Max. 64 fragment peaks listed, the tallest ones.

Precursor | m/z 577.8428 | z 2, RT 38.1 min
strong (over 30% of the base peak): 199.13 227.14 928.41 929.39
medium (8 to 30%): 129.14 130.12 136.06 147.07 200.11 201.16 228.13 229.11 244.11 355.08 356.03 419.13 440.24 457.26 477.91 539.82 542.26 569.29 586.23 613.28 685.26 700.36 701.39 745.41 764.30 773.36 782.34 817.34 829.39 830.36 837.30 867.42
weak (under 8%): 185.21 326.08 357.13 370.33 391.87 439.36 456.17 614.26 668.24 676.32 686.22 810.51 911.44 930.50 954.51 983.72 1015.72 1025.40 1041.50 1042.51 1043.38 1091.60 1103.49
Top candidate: IIVESAANIPK, 99%
Modifications: none | Formula: C52H91N13O16 | Theoretical neutral mass: 1153.6707 Da | Mass error: +0.3 ppm | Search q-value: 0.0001 | Neutral mass: 1153.671 Da | Order not fixed by the main ion series: S5-I9
Annotated peaks: y1-H2O (129.14), y1 (147.07), a2 (199.13), b2 (227.14), y2 (244.11), b3 (326.08), y5 or b5 (542.26), y6 or b6 (613.28), y7 (700.36), y8 (829.39), y9 (928.41), y10 (1041.50), y10 iso1 (1042.51)

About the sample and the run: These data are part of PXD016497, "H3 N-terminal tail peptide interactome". Taxonomy: Xenopus laevis. Sample conditions: material: egg extract; extract: biotinylated H3.3 N-terminal tail peptide pull-down, streptavidin beads. Proteolysis was carried out with trypsin. Recorded with HCD fragmentation (instrument: Orbitrap Fusion). Expect fragment mass errors of up to 0.5 m/z.